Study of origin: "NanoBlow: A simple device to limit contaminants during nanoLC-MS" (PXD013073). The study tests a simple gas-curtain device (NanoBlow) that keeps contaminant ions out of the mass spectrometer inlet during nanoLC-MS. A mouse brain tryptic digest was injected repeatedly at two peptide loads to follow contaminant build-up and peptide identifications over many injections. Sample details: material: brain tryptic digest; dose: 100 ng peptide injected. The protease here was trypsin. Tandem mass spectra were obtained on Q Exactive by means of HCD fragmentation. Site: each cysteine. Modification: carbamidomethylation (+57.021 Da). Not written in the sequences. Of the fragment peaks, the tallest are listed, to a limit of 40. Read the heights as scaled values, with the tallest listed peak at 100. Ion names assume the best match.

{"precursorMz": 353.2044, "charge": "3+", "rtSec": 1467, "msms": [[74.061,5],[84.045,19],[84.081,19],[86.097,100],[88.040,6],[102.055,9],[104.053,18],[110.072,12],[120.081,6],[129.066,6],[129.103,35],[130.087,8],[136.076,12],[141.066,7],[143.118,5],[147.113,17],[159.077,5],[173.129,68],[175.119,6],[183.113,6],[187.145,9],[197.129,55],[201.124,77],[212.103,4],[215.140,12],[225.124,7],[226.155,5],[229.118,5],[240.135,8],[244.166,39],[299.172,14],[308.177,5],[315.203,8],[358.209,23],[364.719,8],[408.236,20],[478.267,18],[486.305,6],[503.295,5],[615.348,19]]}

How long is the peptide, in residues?
A total of 9 residues.

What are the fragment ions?
m/z 86.097: Imm-L/I
m/z 129.103: y1-H2O
m/z 358.209: y3
m/z 408.236: y7++
m/z 84.081: Imm-K-NH3
m/z 615.348: y5
m/z 84.045: Imm-E-H2O
m/z 147.113: y1
m/z 299.172: y5-H2O++
m/z 215.140: a2
m/z 102.055: a1
m/z 130.087: y1-NH3
m/z 364.719: y6++
m/z 225.124: b2-H2O
m/z 486.305: y4
m/z 74.061: y1++
m/z 308.177: y5++

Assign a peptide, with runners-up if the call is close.
- ELSIEKPNK 95%